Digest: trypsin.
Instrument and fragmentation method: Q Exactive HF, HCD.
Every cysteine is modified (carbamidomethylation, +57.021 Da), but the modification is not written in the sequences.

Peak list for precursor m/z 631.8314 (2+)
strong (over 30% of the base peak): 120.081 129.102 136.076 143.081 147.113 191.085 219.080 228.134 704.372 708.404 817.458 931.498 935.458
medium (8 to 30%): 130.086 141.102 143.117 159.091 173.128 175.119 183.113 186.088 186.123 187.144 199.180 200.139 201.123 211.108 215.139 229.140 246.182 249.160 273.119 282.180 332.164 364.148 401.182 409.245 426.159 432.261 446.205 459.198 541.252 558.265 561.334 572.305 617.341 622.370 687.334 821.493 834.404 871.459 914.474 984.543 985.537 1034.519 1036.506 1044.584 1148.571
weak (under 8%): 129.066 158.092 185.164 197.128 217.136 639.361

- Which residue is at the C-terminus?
  Lysine (K).

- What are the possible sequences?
  SMLNISGQWVK
Estimated confidence: 99%

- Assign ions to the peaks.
  129.102: y1-H2O
130.086: y1-NH3
147.113: y1
159.091: Imm-W
191.085: a2
219.080: b2
246.182: y2
273.119: internal SGQ
332.164: b3
432.261: y3
446.205: b4
459.198: internal SGQW
617.341: y5
704.372: y6
817.458: y7
914.474: y8-NH3
931.498: y8
1044.584: y9